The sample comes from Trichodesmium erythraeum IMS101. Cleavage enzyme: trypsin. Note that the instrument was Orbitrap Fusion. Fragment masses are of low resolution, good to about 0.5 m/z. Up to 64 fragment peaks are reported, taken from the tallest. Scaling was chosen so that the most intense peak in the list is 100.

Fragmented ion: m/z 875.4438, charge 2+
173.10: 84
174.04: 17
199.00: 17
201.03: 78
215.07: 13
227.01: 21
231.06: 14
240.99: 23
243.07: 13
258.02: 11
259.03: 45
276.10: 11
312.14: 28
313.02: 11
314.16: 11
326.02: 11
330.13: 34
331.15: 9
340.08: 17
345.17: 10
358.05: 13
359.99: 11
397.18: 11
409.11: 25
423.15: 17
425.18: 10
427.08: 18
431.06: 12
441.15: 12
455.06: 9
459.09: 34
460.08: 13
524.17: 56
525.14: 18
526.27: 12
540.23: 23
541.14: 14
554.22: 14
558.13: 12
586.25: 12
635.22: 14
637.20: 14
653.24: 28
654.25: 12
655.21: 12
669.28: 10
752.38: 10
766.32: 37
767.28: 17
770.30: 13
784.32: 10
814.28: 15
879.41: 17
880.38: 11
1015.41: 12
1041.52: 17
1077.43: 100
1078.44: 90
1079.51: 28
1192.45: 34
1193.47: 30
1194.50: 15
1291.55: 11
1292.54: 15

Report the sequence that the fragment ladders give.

For precursor m/z 875.4438 and charge 2+: neutral mass 1748.873 Da.

y-ion series, C-terminus onward, starting at 19.018 (water plus a proton):
y2 276.10: +257.08 = tentatively A + W, or C(+57.02) + P, or E + K/Q, or R + T, order unknown
y3 423.15: +147.05 = F
y4 524.17: +101.02 = T
y5 653.24: +129.07 = E
y6 766.32: +113.08 = L/I
y7 879.41: +113.09 = L/I
y9 1077.43: +198.02 = tentatively P + T, or V + V, order unknown
y10 1192.45: +115.02 = D
y11 1291.55: +99.10 = V
End of the y ladder to MH+: 458.33 = unidentified residues

b ladder, read from the N-terminal end, beginning with a proton (1.007):
b2 201.03: +200.02 = tentatively A + E, or L/I + S, or T + V, order unknown
b3 330.13: +129.10 = E
b4 459.09: +128.96 = E
b5 558.13: +99.04 = V
b7 770.30: +212.17 = tentatively D + P, or L/I + V, order unknown

Joining the ladders at b 770.30 and y 1077.43: 96.84 = P
Joining the ladders at b 770.30 and y 879.41: 101.18 = T

What the steps support is [gap 200.02]EEVDPTLLETF[gap 257.08]; they leave the rest open. L stands for leucine or isoleucine, which have the same mass.

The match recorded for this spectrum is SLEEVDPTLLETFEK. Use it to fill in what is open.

200.02 = SL (calculated 200.116)
257.08 = EK (calculated 257.138)
Peptide mass: 1748.872 Da (calculated).

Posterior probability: 99%
Interpreted peaks:
1077.43: y9
173.10: a2
201.03: b2
524.17: y4
259.03: y2-NH3
766.32: y6
1192.45: y10
459.09: b4
330.13: b3
1193.47: y10 13C
653.24: y5
312.14: b3-H2O
540.23: b5-H2O
525.14: y4 13C
879.41: y7
767.28: y6 13C
423.15: y3
635.22: y5-H2O
770.30: b7
460.08: b4 13C
654.25: y5 13C
441.15: b4-H2O
558.13: b5
258.02: y2-H2O
1291.55: y11
276.10: y2
880.38: y7 13C